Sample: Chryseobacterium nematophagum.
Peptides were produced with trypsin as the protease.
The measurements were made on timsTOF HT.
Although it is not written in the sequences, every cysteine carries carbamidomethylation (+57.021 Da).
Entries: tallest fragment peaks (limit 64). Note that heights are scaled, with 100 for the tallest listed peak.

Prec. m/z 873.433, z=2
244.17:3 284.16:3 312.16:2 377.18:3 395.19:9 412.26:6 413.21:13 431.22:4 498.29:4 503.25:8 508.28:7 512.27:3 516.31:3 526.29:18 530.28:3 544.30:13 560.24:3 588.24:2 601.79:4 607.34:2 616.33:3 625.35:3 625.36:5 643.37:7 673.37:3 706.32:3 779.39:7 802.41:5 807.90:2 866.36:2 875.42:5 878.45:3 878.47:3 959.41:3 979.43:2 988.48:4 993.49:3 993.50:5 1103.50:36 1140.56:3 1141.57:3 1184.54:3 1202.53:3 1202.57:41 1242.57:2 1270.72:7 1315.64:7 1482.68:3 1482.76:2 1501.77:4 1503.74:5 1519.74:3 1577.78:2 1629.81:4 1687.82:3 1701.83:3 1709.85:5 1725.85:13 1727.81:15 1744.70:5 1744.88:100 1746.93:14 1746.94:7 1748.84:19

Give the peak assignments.
* 312.16 = b3-H2O
* 412.26 = y4
* 413.21 = b4-H2O
* 431.22 = b4
* 516.31 = a5
* 526.29 = y5
* 544.30 = b5
* 601.79 = y11^2+
* 625.35 = b6-H2O
* 643.37 = b6
* 673.37 = y6
* 802.41 = y7
* 988.48 = y9
* 1103.50 = y10
* 1184.54 = y11-H2O
* 1202.57 = y11
* 1315.64 = y12
* 1503.74 = y14

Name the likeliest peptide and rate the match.
ELSTIVN[Deamidated]GEEFNPAPK (confidence 0.99)

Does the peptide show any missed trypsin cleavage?
None were missed.

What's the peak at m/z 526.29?
The ion at m/z 526.29 is y5, corresponding to the last 5 residues (NPAPK), charge 1+.